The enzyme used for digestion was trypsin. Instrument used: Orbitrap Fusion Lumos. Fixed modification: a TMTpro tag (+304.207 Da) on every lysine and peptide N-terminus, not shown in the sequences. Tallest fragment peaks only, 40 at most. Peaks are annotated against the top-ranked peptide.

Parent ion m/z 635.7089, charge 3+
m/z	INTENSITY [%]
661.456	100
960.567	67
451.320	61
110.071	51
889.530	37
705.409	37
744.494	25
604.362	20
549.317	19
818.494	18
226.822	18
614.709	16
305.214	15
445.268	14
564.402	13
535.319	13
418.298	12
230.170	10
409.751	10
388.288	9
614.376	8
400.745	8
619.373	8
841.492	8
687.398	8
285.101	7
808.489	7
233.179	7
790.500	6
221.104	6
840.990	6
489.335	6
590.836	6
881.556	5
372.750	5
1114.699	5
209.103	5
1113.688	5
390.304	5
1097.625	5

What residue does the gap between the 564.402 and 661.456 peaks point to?
The difference is 97.054, which corresponds to proline (P), residue mass 97.053.

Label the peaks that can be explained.
451.320: y1 +K
564.402: y2 +L
661.456: y3 +P
808.489: y4 +M[Oxidation]
418.298: b1 +L
489.335: b2 +A
604.362: b3 +D
705.409: b4 +T
818.494: b5 +I
889.530: b6 +A
960.567: b7 +A
1097.625: b8 +H
549.317: b8^2+
744.494: y4-CH4SO
881.556: y5-CH4SO
687.398: b4-H2O
390.304: a1
790.500: a5
614.376: parent-CH4SO^3+
209.103: internal AH
285.101: internal HM[Oxidation]
110.071: immonium H
305.214: cleaved tag
614.709: parent-CH4SO^3+ 13C

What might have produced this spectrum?
LADTIAAHM[Oxidation]PLK (0.99)

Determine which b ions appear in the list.
b1, b2, b3, b4, b5, b6, b7 and b8.

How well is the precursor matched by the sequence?
That is an error of -0.1 ppm, since the calculated m/z is 635.7090.

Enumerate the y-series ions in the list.
y1, y2, y3 and y4.